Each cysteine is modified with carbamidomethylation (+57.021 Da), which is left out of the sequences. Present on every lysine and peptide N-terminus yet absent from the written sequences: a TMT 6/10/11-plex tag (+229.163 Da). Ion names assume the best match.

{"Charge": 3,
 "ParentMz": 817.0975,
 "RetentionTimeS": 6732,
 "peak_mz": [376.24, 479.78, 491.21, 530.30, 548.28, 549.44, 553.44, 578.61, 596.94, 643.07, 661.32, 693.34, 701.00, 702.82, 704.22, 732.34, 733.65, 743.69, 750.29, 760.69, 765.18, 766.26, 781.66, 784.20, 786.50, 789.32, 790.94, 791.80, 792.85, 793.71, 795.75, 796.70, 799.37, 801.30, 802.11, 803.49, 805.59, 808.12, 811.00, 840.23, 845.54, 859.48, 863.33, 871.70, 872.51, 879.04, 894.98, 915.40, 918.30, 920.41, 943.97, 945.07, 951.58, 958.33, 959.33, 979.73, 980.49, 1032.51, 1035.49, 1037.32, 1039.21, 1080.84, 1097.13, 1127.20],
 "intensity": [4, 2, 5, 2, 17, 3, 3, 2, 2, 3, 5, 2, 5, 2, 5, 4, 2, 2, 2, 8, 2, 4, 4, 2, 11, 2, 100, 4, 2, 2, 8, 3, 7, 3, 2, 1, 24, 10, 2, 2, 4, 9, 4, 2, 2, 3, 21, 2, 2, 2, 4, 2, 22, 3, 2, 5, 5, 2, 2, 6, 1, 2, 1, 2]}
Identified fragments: 376.24 y1, 491.21 y2, 548.28 y3, 661.32 y4, 863.33 b6, 766.26 b13++, 894.98 b15++, 951.58 b16++, 530.30 y3-H2O, 859.48 y14++ or b14++, 549.44 y3 iso1
Rank 1: NGIAFMGPPSQAMWALGDK, 0.90
Formula: C105[13C]8H175N25[15N]2O29S2
Source protein: Acetyl-CoA carboxylase 1 (Acaca, Q5SWU9)
Location: 224-242
Precursor neutral mass: 2448.271 Da

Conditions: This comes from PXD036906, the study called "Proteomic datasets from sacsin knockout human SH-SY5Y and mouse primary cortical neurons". organism=Mus musculus. Digestion: trypsin. Fragmented by CID. Expect fragment mass errors of up to 0.5 m/z.